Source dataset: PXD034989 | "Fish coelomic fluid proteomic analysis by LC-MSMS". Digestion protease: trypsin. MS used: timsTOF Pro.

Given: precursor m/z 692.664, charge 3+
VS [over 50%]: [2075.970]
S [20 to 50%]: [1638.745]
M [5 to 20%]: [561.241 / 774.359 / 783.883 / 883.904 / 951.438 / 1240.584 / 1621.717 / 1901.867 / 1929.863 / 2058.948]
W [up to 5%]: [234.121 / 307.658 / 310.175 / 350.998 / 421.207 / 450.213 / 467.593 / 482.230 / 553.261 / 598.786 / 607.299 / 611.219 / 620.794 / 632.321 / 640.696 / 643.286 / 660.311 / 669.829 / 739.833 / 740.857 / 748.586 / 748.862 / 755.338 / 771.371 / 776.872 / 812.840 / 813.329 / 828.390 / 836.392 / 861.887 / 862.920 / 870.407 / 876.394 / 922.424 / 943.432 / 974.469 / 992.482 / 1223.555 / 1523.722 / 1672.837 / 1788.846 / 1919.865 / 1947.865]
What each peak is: 310.175 [y2], 553.261 [y4], 836.392 [y6], 992.482 [y7], 1788.846 [y14], 1919.865 [y15], 561.241 [b5], 660.311 [b6], 774.359 [b7], 1240.584 [b10], 620.794 [b10^2], 1523.722 [b12], 1638.745 [b13], 883.904 [b14^2], 1929.863 [b15], 421.207 [y3-NH3], 974.469 [y7-H2O], 828.390 [y13-H2O^2], 1901.867 [y15-H2O], 951.438 [y15-H2O^2], 643.286 [b6-NH3], 1223.555 [b10-NH3], 1621.717 [b13-NH3], 2075.970 [p]
Putative IDs: {"RMDGTVNFYRPWDQYK": 0.99}
Chemical formula: C94H134N26O26S
Cleavages seen: 11 of 15
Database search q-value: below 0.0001
Observed mass: 2074.970 Da